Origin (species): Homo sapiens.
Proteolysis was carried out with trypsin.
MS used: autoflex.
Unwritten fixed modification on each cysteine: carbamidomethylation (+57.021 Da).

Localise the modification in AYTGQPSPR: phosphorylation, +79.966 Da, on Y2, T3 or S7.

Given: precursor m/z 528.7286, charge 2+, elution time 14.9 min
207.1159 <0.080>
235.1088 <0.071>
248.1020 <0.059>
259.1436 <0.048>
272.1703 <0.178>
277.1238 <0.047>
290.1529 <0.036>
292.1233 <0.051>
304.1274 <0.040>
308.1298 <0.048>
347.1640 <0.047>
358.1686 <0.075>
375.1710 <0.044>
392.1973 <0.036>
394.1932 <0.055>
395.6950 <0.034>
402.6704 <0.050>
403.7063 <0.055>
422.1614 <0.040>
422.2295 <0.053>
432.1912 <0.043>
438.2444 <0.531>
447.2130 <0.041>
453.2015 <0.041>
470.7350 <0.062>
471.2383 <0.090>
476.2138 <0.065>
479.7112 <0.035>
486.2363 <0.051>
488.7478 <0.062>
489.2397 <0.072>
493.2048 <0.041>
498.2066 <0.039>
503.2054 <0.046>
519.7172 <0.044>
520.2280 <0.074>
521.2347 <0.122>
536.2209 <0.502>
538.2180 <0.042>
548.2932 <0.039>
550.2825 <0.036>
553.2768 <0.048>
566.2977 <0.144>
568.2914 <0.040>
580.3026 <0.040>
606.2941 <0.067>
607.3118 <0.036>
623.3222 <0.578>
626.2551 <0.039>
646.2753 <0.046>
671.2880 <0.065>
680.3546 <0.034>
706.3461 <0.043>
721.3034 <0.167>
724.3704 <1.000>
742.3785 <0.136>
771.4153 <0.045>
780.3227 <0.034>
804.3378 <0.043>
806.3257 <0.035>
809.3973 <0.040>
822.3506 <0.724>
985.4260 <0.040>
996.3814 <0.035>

S7 is the site: AYTGQPS(+79.97)PR. On the basis of b5 at 521.2347, y4 at 536.2209 and y6 at 721.3034, the site that fits is S7, not T3. S7 accounts for y4 at 536.2209, y6 at 721.3034 and y7 at 822.3506, which Y2 cannot do.

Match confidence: 99%
Explained peaks: {"a2": 207.1159, "b2": 235.1088, "y2": 272.1703, "b4-H2O": 375.1710, "y7-H2O 2+": 402.6704, "y4-H3PO4": 438.2444, "y8 2+": 493.2048, "precursor-H2O 2+": 519.7172, "b5": 521.2347, "y4": 536.2209, "y5-H3PO4": 566.2977, "y6-H3PO4": 623.3222, "y5-H2O": 646.2753, "y6": 721.3034, "y7-H3PO4": 724.3704, "y7-H2O": 804.3378, "y7": 822.3506, "y8": 985.4260}